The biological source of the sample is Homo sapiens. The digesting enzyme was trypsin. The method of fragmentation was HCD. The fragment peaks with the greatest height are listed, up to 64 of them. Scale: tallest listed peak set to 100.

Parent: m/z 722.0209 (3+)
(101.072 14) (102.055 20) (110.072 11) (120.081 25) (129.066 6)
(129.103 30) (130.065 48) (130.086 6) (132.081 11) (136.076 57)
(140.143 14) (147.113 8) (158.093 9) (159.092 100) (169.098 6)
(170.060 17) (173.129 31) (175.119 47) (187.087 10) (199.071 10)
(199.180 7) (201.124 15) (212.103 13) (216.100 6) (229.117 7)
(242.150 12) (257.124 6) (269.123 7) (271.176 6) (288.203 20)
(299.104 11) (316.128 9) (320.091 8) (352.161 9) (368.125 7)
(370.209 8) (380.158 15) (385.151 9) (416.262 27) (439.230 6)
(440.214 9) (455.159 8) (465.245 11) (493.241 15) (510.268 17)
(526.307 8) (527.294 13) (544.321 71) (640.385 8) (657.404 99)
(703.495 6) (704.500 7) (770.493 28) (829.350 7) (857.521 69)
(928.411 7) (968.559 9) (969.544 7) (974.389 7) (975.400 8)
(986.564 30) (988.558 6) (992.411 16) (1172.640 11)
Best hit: AGGPNLDM(ox)GYWESLLQQLR
Match confidence: 99%
Monoisotopic mass: 2163.0419 Da
Mass error: -0.5 ppm
Cleavages seen: 12 of 18
Protein: Splicing factor Cactin (CACTIN, Q8WUQ7)
Organism: Homo sapiens
Observed mass: 2163.041 Da
Interpreted peaks:
175.119  y1
288.203  y2
416.262  y3
544.321  y4
657.404  y5
770.493  y6
857.521  y7
986.564  y8
1172.640  y9
129.066  b2
510.268  b6
829.350  b9
992.411  b10
271.176  y2-NH3
526.307  y4-H2O
527.294  y4-NH3
968.559  y8-H2O
969.544  y8-NH3
380.158  b5-NH3
493.241  b6-NH3
928.411  b10-CH4SO
101.072  a2
158.093  a3
173.129  int. SL-CO
201.124  int. SL
212.103  int. PN
229.117  int. LD
242.150  int. LQ
257.124  int. QQ
269.123  int. GPN
316.128  int. WE
320.091  int. DM(ox)G
368.125  int. M(ox)GY
370.209  int. LQQ
440.214  int. PNLD
102.055  imm. E
136.076  imm. Y
159.092  imm. W